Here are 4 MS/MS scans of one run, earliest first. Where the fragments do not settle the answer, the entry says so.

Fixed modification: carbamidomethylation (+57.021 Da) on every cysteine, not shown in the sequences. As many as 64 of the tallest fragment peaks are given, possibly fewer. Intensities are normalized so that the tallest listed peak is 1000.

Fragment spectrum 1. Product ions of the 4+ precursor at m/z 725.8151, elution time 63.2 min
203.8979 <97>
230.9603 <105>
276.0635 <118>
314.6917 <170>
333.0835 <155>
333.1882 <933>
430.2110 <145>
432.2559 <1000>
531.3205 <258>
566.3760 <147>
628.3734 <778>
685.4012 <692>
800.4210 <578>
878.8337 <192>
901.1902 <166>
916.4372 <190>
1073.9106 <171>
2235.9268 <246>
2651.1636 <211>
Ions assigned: no ion series assigned
What it could be: no confident match

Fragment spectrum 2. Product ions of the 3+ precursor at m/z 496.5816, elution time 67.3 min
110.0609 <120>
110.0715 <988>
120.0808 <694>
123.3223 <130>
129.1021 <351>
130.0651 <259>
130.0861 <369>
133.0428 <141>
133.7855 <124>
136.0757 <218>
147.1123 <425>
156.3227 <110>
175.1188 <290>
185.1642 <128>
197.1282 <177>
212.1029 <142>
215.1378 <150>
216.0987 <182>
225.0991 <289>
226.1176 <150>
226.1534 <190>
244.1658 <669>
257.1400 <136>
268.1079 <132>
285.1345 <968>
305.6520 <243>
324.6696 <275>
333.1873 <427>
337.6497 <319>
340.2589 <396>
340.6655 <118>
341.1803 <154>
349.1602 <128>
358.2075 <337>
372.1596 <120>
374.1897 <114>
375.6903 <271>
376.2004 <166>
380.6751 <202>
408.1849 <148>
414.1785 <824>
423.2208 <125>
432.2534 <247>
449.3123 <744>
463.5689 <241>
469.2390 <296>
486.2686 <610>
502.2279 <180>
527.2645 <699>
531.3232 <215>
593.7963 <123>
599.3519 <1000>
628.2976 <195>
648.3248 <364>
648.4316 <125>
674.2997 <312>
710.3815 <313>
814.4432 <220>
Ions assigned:
147.1123,y1
244.1658,y2
358.2075,y3
486.2686,y4
599.3519,y5
814.4432,y7
285.1345,b2
414.1785,b3
527.2645,b4
674.2997,b5
337.6497,b5^2
129.1021,y1-H2O
130.0861,y1-NH3
226.1534,y2-H2O
341.1803,y3-NH3
469.2390,y4-NH3
710.3815,y6-NH3
593.7963,y10-NH3^2
372.1596,b6-H2O^2
257.1400,a2
212.1029,int NP
216.0987,int SQ
110.0715,immonium H
120.0808,immonium F
What it could be:
  FHELM[Oxidation]SQLQNPK, probability 99%
Modified residues: oxidation on M5; Mass error: -0.6 ppm; Backbone bonds with an ion: 9 of 11; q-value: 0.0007

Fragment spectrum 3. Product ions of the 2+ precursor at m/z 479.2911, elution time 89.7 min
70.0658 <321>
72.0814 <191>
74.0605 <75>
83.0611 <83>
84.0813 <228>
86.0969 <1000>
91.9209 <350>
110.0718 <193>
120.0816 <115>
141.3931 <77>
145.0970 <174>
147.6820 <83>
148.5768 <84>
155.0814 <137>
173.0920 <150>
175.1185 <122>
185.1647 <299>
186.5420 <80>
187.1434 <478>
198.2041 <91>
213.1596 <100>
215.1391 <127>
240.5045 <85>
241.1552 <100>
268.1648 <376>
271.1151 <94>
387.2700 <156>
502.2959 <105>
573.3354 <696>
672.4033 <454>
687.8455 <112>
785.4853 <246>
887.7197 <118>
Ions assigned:
175.1185,y1
387.2700,y3
502.2959,y4
573.3354,y5
672.4033,y6
785.4853,y7
173.0920,b2
155.0814,b2-H2O
268.1648,b3-H2O
145.0970,a2
185.1647,int LV-CO
187.1434,int TL-CO
213.1596,int LV
215.1391,int TL
72.0814,immonium V
74.0605,immonium T
86.0969,immonium L/I
What it could be:
  ATLVADLVR, probability 99%
Modified residues: none; Mass error: +2.3 ppm; Backbone bonds with an ion: 6 of 8; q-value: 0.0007

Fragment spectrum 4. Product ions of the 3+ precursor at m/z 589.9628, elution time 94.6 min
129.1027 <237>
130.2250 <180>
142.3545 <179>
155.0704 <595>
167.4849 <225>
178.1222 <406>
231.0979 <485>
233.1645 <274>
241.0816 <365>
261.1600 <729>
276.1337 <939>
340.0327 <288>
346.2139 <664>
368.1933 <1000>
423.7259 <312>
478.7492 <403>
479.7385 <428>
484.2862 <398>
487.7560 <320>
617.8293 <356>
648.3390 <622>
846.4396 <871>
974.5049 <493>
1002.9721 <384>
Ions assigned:
484.2862,y4
846.4396,y7
423.7259,y7^2
974.5049,y8
487.7560,y8^2
617.8293,y10^2
129.1027,y1-H2O
478.7492,y8-H2O^2
241.0816,b2-H2O
231.0979,a2
What it could be:
  EEFQFLQAQYHSLK, probability 90%
Modified residues: none; Mass error: +2.1 ppm; Backbone bonds with an ion: 4 of 13; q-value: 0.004

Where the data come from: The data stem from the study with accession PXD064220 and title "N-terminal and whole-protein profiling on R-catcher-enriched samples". Derived from Homo sapiens. Sample details: material: cell line lysate, R-catcher-enriched proteins; treatment: R-catcher pull-down (N-terminal arginylation binder); extract: whole-protein tryptic digest, high-pH RPLC fractionated; fraction: high-pH fraction 07. Digestion of the proteins employed trypsin. Mass spectrometer: Q Exactive. Fragmentation method: HCD.